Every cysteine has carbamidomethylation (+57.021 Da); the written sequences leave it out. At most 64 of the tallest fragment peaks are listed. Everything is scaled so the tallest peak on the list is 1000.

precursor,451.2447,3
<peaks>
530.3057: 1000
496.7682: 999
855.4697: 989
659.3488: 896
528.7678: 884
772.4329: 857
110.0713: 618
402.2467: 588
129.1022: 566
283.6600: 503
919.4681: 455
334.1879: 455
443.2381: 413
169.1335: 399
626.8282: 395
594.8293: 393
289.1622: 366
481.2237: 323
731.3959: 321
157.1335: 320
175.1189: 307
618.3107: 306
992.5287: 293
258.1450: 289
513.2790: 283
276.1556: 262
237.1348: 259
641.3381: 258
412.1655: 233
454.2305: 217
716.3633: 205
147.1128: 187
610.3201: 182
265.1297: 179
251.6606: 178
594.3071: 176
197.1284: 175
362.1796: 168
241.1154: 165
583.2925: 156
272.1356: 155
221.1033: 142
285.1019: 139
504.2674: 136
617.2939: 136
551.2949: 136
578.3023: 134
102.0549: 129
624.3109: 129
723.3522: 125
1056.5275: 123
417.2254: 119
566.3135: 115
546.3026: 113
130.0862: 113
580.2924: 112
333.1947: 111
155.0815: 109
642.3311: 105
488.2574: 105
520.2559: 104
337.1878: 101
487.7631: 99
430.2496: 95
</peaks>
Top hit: VPVHM[Oxidation]IEQINR
Match probability: 0.99
Mods: oxidation on M5 | Chemical formula: C58H98N18O17S | Share of listed intensity explained: 68% | Bond coverage: 10 of 10 | Precursor neutral mass: 1350.712 Da | Order not shown by the fragments: none
Ions assigned:
imm. E	102.0549
imm. H	110.0713
a(2)	169.1335
y(1)	175.1189
b(2)	197.1284
int(VH)	237.1348
y(2)-NH3	272.1356
int(HM[Oxidation])	285.1019
y(2)	289.1622
int(PVH)	334.1879
y(3)	402.2467
int(PVHM[Oxidation])	481.2237
y(8)-CH4SO²⁺	496.7682
y(4)-NH3	513.2790
y(8)-NH3²⁺	520.2559
y(8)²⁺	528.7678
y(4)	530.3057
y(9)-CH4SO²⁺	546.3026
y(9)²⁺	578.3023
b(5)	580.2924
int(PVHM[Oxidation]I)	594.3071
y(10)-CH4SO²⁺	594.8293
y(10)-NH3²⁺	618.3107
y(10)²⁺	626.8282
y(5)-H2O	641.3381
y(5)-H2O iso1	642.3311
y(5)	659.3488
int(PVHM[Oxidation]IE)	723.3522
y(6)	772.4329
y(7)-CH4SO	855.4697
y(7)	919.4681
y(8)-CH4SO	992.5287
y(8)	1056.5275

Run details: The sample analysed here came from Borreliella burgdorferi. The sample: run type: fraction series; strain: B31-5A4; extract: total proteome, high pH reversed-phase fractionation; fraction: fraction 6.